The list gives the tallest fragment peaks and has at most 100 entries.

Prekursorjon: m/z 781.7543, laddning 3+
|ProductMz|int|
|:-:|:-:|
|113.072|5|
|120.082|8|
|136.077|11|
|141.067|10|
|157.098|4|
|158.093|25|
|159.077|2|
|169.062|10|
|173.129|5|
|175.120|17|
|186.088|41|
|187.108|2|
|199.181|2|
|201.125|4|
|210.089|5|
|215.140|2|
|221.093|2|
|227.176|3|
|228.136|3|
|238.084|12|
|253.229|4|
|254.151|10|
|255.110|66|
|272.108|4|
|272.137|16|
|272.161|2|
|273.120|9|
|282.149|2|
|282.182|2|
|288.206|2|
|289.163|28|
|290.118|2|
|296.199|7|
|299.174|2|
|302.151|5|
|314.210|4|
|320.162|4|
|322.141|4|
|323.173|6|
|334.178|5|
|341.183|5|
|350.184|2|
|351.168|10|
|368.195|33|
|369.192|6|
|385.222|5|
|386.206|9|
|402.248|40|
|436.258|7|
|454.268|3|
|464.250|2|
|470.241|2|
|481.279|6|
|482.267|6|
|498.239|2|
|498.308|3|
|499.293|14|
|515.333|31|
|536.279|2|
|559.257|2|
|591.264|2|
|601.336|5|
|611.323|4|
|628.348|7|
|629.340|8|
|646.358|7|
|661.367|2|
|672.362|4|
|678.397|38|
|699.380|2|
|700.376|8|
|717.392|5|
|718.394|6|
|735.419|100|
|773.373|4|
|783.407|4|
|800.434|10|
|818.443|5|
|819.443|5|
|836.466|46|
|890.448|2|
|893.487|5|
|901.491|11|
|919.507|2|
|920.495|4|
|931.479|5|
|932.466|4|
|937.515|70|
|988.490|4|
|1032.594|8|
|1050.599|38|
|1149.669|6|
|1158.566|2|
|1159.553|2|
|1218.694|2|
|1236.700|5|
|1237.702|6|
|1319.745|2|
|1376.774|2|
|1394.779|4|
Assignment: NASLLFATMGTSVLTTGYLLNR - almost certain, 99%
Mods: none
Elemental formula: C104H171N27O32S
Mass error: +4.5 ppm
Share of listed intensity explained: 86%
Backbone bonds with an ion: 19 of 21
From protein: Creatine kinase S-type, mitochondrial (CKMT2, P17540)
Measured neutral mass: 2342.241 Da
Annotated peaks: 120.082 (immonium F); 136.077 (immonium Y); 141.067 (internal AS-H2O); 158.093 (a2); 159.077 (internal AS); 169.062 (b2-NH3); 173.129 (internal SL-CO); 175.120 (y1); 186.088 (b2); 187.108 (internal SV); 199.181 (internal LL-CO); 201.125 (internal SL); 215.140 (internal LT); 221.093 (internal GY); 227.176 (internal LL); 228.136 (internal LN); 254.151 (internal ASL-H2O); 255.110 (b3-H2O); 272.108 (internal TMG-H2O); 272.137 (y2-NH3); 272.161 (internal ASL); 273.120 (b3); 289.163 (y2); 290.118 (internal TMG); 296.199 (internal SLL-H2O); 302.151 (internal FAT-H2O); 314.210 (internal SLL); 320.162 (internal FAT); 322.141 (internal TGY); 334.178 (internal GYL); 368.195 (b4-H2O); 385.222 (y3-NH3); 386.206 (b4); 402.248 (y3); 481.279 (b5-H2O); 482.267 (b5-NH3); 498.308 (y4-NH3); 499.293 (b5); 515.333 (y4); 628.348 (b6-H2O); 646.358 (b6); 661.367 (y5-NH3); 678.397 (y5); 699.380 (b7-H2O); 700.376 (b7-NH3); 717.392 (b7); 718.394 (y6-NH3); 735.419 (y6); 800.434 (b8-H2O); 818.443 (b8); 819.443 (y7-NH3); 836.466 (y7); 919.507 (y8-H2O); 920.495 (y8-NH3); 931.479 (b9-H2O); 932.466 (b9-NH3); 937.515 (y8); 988.490 (b10-H2O); 1032.594 (y9-H2O); 1050.599 (y9); 1149.669 (y10); 1218.694 (y11-H2O); 1236.700 (y11); 1237.702 (y11 isotope); 1319.745 (y12-H2O); 1394.779 (y13)

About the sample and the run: Taxonomy: Homo sapiens. Enzymatic digestion was performed using trypsin. Fragmentation mode: HCD.